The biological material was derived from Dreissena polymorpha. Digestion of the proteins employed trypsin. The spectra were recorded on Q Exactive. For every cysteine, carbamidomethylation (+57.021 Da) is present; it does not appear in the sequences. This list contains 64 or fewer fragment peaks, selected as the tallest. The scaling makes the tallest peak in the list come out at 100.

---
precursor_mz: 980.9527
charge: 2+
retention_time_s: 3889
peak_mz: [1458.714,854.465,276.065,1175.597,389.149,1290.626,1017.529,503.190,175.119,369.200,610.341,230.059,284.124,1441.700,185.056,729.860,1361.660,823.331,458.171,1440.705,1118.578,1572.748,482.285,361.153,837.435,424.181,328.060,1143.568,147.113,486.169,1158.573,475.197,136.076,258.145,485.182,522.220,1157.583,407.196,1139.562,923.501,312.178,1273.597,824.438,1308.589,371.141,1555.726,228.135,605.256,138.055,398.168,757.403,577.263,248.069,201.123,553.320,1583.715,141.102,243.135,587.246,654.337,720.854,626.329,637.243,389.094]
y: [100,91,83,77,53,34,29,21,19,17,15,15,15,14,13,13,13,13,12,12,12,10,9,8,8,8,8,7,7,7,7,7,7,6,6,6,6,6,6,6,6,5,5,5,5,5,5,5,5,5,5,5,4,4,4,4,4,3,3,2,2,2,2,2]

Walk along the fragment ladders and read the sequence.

A neutral mass of 1959.891 Da follows from the precursor at m/z 980.9527 with charge 2+.

Reading the y ions from the C-terminus, with water plus a proton (19.018) as the start:
y1 175.119: +156.101 = R
y2 312.178: +137.059 = H
y3 369.200: +57.022 = G
y4 482.285: +113.085 = L/I
y5 553.320: +71.035 = A
y6 610.341: +57.021 = G
y8 854.465: +244.124 = possibly F + P, or L/I + M
y9 1017.529: +163.064 = Y
y10 1118.578: +101.049 = T
y11 1175.597: +57.019 = G
y12 1290.626: +115.029 = D
y13 1361.660: +71.034 = A
y14 1458.714: +97.054 = P
y15 1572.748: +114.034 = N
From the end of the y ladder to the whole peptide (MH+): 388.15 = an unresolved gap

b series (read from the N-terminus; start 1.007, a proton):
b2 276.065: +275.058 = possibly C(+57.02) + D
b3 389.149: +113.084 = L/I
b4 503.190: +114.041 = N

The steps fix [275.058 Da]LNPADGTY[244.124 Da]GALGHR, where a mass stands for residues that they leave open. Mass does not tell L from I, so L stands for either.

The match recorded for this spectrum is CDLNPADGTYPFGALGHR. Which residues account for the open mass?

The gap of 275.058 is C(cam)D, calculated 275.058.
The gap of 244.124 is PF, calculated 244.121.
Peptide mass: 1959.890 Da (calculated).

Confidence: 99%
Peak labels: 136.076 [imm(Y)] | 175.119 [y(1)] | 228.135 [internal-LN] | 248.069 [a(2)] | 276.065 [b(2)] | 284.124 [internal-PAD] | 312.178 [y(2)] | 361.153 [a(3)] | 369.200 [y(3)] | 371.141 [b(3)-H2O] | 389.149 [b(3)] | 398.168 [internal-NPAD] | 475.197 [a(4)] | 482.285 [y(4)] | 485.182 [b(4)-H2O] | 486.169 [b(4)-NH3] | 503.190 [b(4)] | 553.320 [y(5)] | 605.256 [internal-PADGTY] | 610.341 [y(6)] | 720.854 [y(14)-H2O^2+] | 729.860 [y(14)^2+] | 837.435 [y(8)-NH3] | 854.465 [y(8)] | 1017.529 [y(9)] | 1118.578 [y(10)] | 1157.583 [y(11)-H2O] | 1158.573 [y(11)-NH3] | 1175.597 [y(11)] | 1273.597 [y(12)-NH3] | 1290.626 [y(12)] | 1361.660 [y(13)] | 1440.705 [y(14)-H2O] | 1441.700 [y(14)-H2O iso1] | 1458.714 [y(14)] | 1555.726 [y(15)-NH3] | 1572.748 [y(15)]